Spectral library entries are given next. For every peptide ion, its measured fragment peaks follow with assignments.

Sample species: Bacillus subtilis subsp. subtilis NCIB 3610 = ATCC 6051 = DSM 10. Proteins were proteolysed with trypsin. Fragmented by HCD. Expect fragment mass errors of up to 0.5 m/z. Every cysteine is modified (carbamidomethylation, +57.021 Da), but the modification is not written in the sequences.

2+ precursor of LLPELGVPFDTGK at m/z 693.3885
201.04 11
202.03 5
204.20 7 y2
215.27 5
217.22 5
227.11 69 b2
228.07 11
229.11 8
233.18 5
243.16 6
244.16 6
249.25 7
261.31 6
268.13 5
284.17 6
285.08 5
300.15 5
305.17 16 y3
306.14 8
312.15 7
316.21 5
340.20 26
341.14 6
360.18 9
365.06 6
397.13 18
398.18 5
420.18 8 y4
446.96 8
453.20 7 b4
460.24 5
461.22 5
468.14 18
472.08 5
481.59 5
483.28 5
488.10 6
496.22 20
497.29 5
518.18 5
536.25 6
542.94 5
544.95 5
562.19 8
565.24 5
567.24 7 y5
580.46 79 y11++
608.08 5
646.23 9 y6-H2O
664.23 100 y6
665.25 23 y6 M+1
675.18 8
676.27 8
763.37 7 y7
795.31 7
820.26 33 y8
821.38 10 y8 M+1
855.20 5
933.42 37 y9
934.53 12 y9 M+1
1062.50 9 y10
1063.62 7
1159.50 19 y11
1160.65 12 y11 M+1
Match probability: 99%

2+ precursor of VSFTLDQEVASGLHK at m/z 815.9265
207.12 22
215.14 18
217.08 29
221.14 28
231.17 32
235.12 20
244.12 15
249.06 24
266.24 41
284.11 80 y2
290.12 10
300.19 14
316.17 56 b3-H2O
317.05 12
318.12 47
330.19 22
334.04 12 b3
336.15 34
344.10 13
356.15 10 y7++
357.20 10
365.28 13
373.27 12
395.18 13
397.18 10 y3
407.08 15 a4
413.15 17
417.16 44 b4-H2O
431.16 23
435.12 31 b4
444.03 10
454.16 43 y4
458.08 10
459.06 11
466.14 16
472.13 11
477.07 10
484.01 11
541.26 48 y5
542.17 17 y5 M+1
546.22 14
587.13 11
594.31 14 y6-H2O
598.42 13
599.13 10
612.28 75 y6
613.20 24 y6 M+1
693.16 13
694.30 13 y7-NH3
711.27 52 y7
712.32 19 y7 M+1
798.17 11
822.40 19 y8-H2O
840.32 37 y8
841.45 11 y8 M+1
951.37 37
966.38 10
968.47 35 y9
1066.41 14 y10-NH3
1083.54 100 y10
1084.51 33 y10 M+1
1170.37 13
1196.57 59 y11
1197.60 17 y11 M+1
Match probability: 99%